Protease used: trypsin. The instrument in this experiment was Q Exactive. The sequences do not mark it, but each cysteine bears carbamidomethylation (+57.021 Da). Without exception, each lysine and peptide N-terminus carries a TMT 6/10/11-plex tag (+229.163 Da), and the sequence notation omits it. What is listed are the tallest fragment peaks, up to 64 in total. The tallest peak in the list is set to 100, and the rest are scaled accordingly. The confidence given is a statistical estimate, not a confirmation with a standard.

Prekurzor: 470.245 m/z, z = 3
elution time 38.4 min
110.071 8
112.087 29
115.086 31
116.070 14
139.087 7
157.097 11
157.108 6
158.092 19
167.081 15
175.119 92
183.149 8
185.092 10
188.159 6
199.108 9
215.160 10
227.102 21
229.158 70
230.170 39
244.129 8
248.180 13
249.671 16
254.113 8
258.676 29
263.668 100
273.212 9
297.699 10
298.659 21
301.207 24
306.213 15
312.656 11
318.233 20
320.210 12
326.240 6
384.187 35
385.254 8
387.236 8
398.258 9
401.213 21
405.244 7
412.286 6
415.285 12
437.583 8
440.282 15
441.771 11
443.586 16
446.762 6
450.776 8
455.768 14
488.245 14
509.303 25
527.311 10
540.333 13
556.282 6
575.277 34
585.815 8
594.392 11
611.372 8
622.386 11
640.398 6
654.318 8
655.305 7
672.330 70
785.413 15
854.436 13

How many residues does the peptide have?
Its length is 10 residues.

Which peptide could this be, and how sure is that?
1. ARS[Phospho]LPSSPER (99%)

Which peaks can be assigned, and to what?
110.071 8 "?"
112.087 29 "immonium R-NH3"
115.086 31 "?"
116.070 14 "?"
139.087 7 "?"
157.097 11 "internal PS-CO"
157.108 6 "y1-H2O"
158.092 19 "y1-NH3"
167.081 15 "internal PS-H2O"
175.119 92 "y1"
183.149 8 "?"
185.092 10 "internal PS"
188.159 6 "?"
199.108 9 "internal PE-CO"
215.160 10 "?"
227.102 21 "internal PE"
229.158 70 "b2 2+"
230.170 39 "tag ion"
244.129 8 "?"
248.180 13 "?"
249.671 16 "?"
254.113 8 "?"
258.676 29 "?"
263.668 100 "b3-H3PO4 2+"
273.212 9 "a1"
297.699 10 "?"
298.659 21 "?"
301.207 24 "b1"
306.213 15 "?"
312.656 11 "b3 2+"
318.233 20 "?"
320.210 12 "b4-H3PO4 2+"
326.240 6 "?"
384.187 35 "y3-NH3"
385.254 8 "?"
387.236 8 "?"
398.258 9 "?"
401.213 21 "y3"
405.244 7 "?"
412.286 6 "?"
415.285 12 "?"
437.583 8 "parent-H3PO4 3+"
440.282 15 "b2-NH3"
441.771 11 "?"
443.586 16 "?"
446.762 6 "?"
450.776 8 "?"
455.768 14 "b7-H3PO4 2+"
488.245 14 "y4"
509.303 25 "?"
527.311 10 "?"
540.333 13 "?"
556.282 6 "?"
575.277 34 "y5"
585.815 8 "?"
594.392 11 "?"
611.372 8 "?"
622.386 11 "?"
640.398 6 "?"
654.318 8 "y6-H2O"
655.305 7 "y6-NH3"
672.330 70 "y6"
785.413 15 "y7"
854.436 13 "y8-H3PO4"

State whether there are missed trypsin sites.
Yes, 1; the enzyme did not cut after R2.

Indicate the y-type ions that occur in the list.
y1, y3, y4, y5, y6 and y7.

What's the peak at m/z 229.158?
m/z 229.158 is assigned as b2 2+, that is, the first 2 residues (AR), charge 2+.